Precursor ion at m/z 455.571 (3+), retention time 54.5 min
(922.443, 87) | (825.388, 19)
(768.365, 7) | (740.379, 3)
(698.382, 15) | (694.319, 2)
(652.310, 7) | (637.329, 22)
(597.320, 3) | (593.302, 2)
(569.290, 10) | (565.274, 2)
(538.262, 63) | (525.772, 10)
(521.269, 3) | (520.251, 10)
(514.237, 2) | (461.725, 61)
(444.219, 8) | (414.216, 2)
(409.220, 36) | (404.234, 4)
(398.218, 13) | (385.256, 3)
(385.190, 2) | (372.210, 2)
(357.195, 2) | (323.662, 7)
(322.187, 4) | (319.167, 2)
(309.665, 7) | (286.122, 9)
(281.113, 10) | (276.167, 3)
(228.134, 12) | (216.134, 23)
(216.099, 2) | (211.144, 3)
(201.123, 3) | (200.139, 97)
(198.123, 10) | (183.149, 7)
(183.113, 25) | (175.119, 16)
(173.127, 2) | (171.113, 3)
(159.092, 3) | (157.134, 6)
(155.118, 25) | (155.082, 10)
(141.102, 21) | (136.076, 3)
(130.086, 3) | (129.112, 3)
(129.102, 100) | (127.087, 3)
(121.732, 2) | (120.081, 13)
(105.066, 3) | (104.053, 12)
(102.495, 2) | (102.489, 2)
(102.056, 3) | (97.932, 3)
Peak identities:
175.119: y1
322.187: y2
409.220: y3
538.262: y4
637.329: y5
319.167: y5^2+
768.365: y6
825.388: y7
922.443: y8
461.725: y8^2+
525.772: y9^2+
569.290: y10^2+
228.134: b2
520.251: y4-H2O
200.139: a2
127.087: internal PG-CO
155.082: internal PG
173.127: internal IS-CO
183.113: internal IS-H2O
198.123: internal SK-H2O
201.123: internal IS
216.134: internal SK
286.122: internal PGM
385.190: internal PGMV
414.216: internal KPGM
102.056: imm. E
104.053: imm. M
120.081: imm. F
129.112: imm. R
Putative peptide: NISKPGMVESFR
Confidence: near certain
Formula: C59H97N17O18S
Calculated mass: 1363.6918 Da
Explained intensity: 67%
Bonds covered: 10 of 11
Source protein: ATP synthase subunit d, mitochondrial (NEMVEDRAFT_v1g191692, A7SNG9)
Protein positions: 60-71
Taxon: Nematostella vectensis

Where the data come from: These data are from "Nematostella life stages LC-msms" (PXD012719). Derived from Nematostella vectensis. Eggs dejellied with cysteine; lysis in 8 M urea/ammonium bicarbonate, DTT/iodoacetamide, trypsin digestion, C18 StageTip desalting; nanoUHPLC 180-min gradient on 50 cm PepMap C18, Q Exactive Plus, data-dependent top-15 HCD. The proteins had been digested by trypsin. The technique used to fragment the peptides was HCD.